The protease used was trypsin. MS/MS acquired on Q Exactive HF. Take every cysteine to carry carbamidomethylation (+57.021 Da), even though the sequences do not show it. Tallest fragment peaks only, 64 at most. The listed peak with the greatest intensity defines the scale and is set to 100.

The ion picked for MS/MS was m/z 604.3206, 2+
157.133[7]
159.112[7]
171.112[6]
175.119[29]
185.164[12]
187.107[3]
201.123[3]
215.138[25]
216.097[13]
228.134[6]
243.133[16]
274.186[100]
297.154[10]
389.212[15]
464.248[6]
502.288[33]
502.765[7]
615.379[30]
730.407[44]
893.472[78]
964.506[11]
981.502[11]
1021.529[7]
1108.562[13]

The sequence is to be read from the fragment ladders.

The uncharged mass of the precursor at m/z 604.3206 (2+) is 1206.627 Da.

The y series is read from the C-terminus and starts from water plus a proton (19.018):
y1 175.119: +156.101 = R
y2 274.186: +99.067 = V
y3 389.212: +115.026 = D
y5 615.379: +226.167 = tentatively L/I + L/I
y6 730.407: +115.028 = D
y7 893.472: +163.065 = Y
y8 1021.529: +128.057 = Q
y9 1108.562: +87.033 = S
From the last y ion up to MH+: 99.07 = V

Together the steps give VSQYD{226.167}DVR, with each open stretch written as its mass.

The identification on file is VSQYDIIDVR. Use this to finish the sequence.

226.167 Da is II, whose residues add up to 226.168.
The peptide's calculated mass is 1206.624 Da.

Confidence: almost certain, 99%
Identified fragments:
a2 159.112
y1 175.119
b2 187.107
internal-SQ 216.097
y2 274.186
b3-H2O 297.154
y3 389.212
y5 615.379
y6 730.407
y7 893.472
y8 1021.529
y9 1108.562